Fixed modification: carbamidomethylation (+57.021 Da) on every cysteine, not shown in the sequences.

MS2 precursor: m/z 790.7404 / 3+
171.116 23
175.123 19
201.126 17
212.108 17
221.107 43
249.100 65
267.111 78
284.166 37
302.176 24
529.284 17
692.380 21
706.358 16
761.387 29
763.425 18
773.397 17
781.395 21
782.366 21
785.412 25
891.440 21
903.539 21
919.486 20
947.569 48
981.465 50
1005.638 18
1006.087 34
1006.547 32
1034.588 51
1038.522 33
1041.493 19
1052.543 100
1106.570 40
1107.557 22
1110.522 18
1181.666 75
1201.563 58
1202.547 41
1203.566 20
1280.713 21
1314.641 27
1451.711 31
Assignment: EHPSLELLHLYFNELSSEGR
Match probability: 60%
Precursor neutral mass: 2369.199 Da
Assignments: 175.123 = y1, 249.100 = b2-H2O, 267.111 = b2, 891.440 = y8, 919.486 = b8, 1038.522 = b9-H2O, 1052.543 = y18²⁺, 1201.563 = y10, 1314.641 = y11, 1451.711 = y12

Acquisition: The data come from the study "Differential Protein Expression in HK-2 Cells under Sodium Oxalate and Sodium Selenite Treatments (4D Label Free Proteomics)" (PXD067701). Species: Homo sapiens. The sample was digested using trypsin. Instrument = Q Exactive; fragmentation = HCD.